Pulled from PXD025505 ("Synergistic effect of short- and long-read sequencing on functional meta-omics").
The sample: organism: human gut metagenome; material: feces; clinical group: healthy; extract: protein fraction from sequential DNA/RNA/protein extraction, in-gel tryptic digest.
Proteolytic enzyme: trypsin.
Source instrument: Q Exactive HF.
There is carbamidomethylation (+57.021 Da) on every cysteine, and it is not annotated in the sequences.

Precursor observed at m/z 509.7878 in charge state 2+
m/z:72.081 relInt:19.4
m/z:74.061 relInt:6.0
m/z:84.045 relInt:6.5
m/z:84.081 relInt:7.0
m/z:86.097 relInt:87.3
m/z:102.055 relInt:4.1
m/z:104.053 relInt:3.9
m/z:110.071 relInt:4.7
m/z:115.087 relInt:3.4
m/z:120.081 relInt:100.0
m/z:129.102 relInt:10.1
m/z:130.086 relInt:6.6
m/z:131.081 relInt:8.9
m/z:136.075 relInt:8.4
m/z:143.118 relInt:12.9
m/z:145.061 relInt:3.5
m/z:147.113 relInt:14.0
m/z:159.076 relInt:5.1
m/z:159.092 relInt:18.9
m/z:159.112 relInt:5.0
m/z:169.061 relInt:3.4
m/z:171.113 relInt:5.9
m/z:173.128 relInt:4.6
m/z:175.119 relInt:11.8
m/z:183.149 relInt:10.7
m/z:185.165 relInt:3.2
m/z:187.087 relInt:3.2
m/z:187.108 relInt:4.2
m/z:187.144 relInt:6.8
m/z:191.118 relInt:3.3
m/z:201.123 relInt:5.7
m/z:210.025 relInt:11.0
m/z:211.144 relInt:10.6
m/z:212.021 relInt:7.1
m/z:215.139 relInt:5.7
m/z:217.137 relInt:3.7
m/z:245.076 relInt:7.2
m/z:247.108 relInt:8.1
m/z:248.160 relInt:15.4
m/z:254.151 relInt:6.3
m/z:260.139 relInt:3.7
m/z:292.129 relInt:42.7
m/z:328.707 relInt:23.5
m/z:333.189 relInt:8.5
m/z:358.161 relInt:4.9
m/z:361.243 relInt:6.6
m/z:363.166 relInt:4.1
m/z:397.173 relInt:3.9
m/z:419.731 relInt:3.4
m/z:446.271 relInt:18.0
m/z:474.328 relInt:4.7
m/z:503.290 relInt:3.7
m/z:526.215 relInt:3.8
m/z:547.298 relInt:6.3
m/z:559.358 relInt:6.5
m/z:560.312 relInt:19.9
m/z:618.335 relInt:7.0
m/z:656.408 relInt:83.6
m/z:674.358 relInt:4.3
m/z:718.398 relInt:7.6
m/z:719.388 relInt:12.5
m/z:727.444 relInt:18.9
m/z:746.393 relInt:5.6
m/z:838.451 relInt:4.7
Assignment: SGFAPIIGTR
Confidence in the match: confident
Modifications: none
Theoretical neutral mass: 1017.5607 Da
Precursor error: +0.3 ppm
Intensity explained: 60%
Neutral mass: 1017.561 Da
Identified fragments:
m/z:72.081 relInt:19.4 annotation:n/a
m/z:74.061 relInt:6.0 annotation:Imm-T
m/z:84.045 relInt:6.5 annotation:n/a
m/z:84.081 relInt:7.0 annotation:n/a
m/z:86.097 relInt:87.3 annotation:Imm-L/I
m/z:102.055 relInt:4.1 annotation:n/a
m/z:104.053 relInt:3.9 annotation:n/a
m/z:110.071 relInt:4.7 annotation:n/a
m/z:115.087 relInt:3.4 annotation:n/a
m/z:120.081 relInt:100.0 annotation:Imm-F
m/z:129.102 relInt:10.1 annotation:n/a
m/z:130.086 relInt:6.6 annotation:n/a
m/z:131.081 relInt:8.9 annotation:GT-CO internal
m/z:136.075 relInt:8.4 annotation:n/a
m/z:143.118 relInt:12.9 annotation:IG-CO internal
m/z:145.061 relInt:3.5 annotation:b2
m/z:147.113 relInt:14.0 annotation:n/a
m/z:159.076 relInt:5.1 annotation:GT internal
m/z:159.092 relInt:18.9 annotation:n/a
m/z:159.112 relInt:5.0 annotation:n/a
m/z:169.061 relInt:3.4 annotation:n/a
m/z:171.113 relInt:5.9 annotation:IG internal
m/z:173.128 relInt:4.6 annotation:n/a
m/z:175.119 relInt:11.8 annotation:y1
m/z:183.149 relInt:10.7 annotation:PI-CO internal
m/z:185.165 relInt:3.2 annotation:n/a
m/z:187.087 relInt:3.2 annotation:n/a
m/z:187.108 relInt:4.2 annotation:n/a
m/z:187.144 relInt:6.8 annotation:n/a
m/z:191.118 relInt:3.3 annotation:n/a
m/z:201.123 relInt:5.7 annotation:n/a
m/z:210.025 relInt:11.0 annotation:n/a
m/z:211.144 relInt:10.6 annotation:PI internal
m/z:212.021 relInt:7.1 annotation:n/a
m/z:215.139 relInt:5.7 annotation:n/a
m/z:217.137 relInt:3.7 annotation:n/a
m/z:245.076 relInt:7.2 annotation:n/a
m/z:247.108 relInt:8.1 annotation:n/a
m/z:248.160 relInt:15.4 annotation:n/a
m/z:254.151 relInt:6.3 annotation:n/a
m/z:260.139 relInt:3.7 annotation:n/a
m/z:292.129 relInt:42.7 annotation:b3
m/z:328.707 relInt:23.5 annotation:y6++
m/z:333.189 relInt:8.5 annotation:y3
m/z:358.161 relInt:4.9 annotation:n/a
m/z:361.243 relInt:6.6 annotation:n/a
m/z:363.166 relInt:4.1 annotation:b4
m/z:397.173 relInt:3.9 annotation:n/a
m/z:419.731 relInt:3.4 annotation:n/a
m/z:446.271 relInt:18.0 annotation:y4
m/z:474.328 relInt:4.7 annotation:n/a
m/z:503.290 relInt:3.7 annotation:n/a
m/z:526.215 relInt:3.8 annotation:n/a
m/z:547.298 relInt:6.3 annotation:n/a
m/z:559.358 relInt:6.5 annotation:y5
m/z:560.312 relInt:19.9 annotation:n/a
m/z:618.335 relInt:7.0 annotation:n/a
m/z:656.408 relInt:83.6 annotation:y6
m/z:674.358 relInt:4.3 annotation:n/a
m/z:718.398 relInt:7.6 annotation:n/a
m/z:719.388 relInt:12.5 annotation:n/a
m/z:727.444 relInt:18.9 annotation:y7
m/z:746.393 relInt:5.6 annotation:n/a
m/z:838.451 relInt:4.7 annotation:n/a